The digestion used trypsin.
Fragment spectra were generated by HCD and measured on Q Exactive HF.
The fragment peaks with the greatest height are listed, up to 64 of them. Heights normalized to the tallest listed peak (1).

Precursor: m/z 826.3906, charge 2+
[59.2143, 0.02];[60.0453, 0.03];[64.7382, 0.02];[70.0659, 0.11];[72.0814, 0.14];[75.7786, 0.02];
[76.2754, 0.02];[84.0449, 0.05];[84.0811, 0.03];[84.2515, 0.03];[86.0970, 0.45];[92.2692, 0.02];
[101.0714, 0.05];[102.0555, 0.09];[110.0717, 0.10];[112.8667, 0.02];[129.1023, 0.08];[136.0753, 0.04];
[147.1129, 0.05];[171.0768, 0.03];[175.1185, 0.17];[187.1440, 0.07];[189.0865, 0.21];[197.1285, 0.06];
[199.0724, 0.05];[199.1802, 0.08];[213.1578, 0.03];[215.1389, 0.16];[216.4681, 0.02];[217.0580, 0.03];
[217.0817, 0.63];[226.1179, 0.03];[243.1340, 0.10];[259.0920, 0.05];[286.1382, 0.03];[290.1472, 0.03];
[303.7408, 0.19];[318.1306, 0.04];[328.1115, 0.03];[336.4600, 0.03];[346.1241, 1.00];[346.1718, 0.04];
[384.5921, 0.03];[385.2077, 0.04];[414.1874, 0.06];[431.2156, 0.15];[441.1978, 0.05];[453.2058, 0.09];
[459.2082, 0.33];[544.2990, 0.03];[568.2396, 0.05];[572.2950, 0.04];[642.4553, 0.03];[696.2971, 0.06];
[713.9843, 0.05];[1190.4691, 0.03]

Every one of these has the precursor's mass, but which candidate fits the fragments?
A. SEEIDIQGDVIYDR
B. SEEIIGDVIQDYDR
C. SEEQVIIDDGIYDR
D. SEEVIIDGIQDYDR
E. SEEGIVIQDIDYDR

Answer: B

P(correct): 0.99
Peak annotations:
175.1185 → y1
290.1472 → y2
453.2058 → y3
568.2396 → y4
696.2971 → y5
217.0817 → b2
346.1241 → b3
459.2082 → b4
572.2950 → b5
199.0724 → b2-H2O
328.1115 → b3-H2O
441.1978 → b4-H2O
60.0453 → a1
189.0865 → a2
318.1306 → a3
431.2156 → a4
544.2990 → a5
213.1578 → int VI
215.1389 → int EI-CO
243.1340 → int EI
259.0920 → int EE
286.1382 → int IGD
385.2077 → int IGDV
72.0814 → immonium V
84.0449 → immonium E-H2O
86.0970 → immonium L/I
101.0714 → immonium Q
102.0555 → immonium E
136.0753 → immonium Y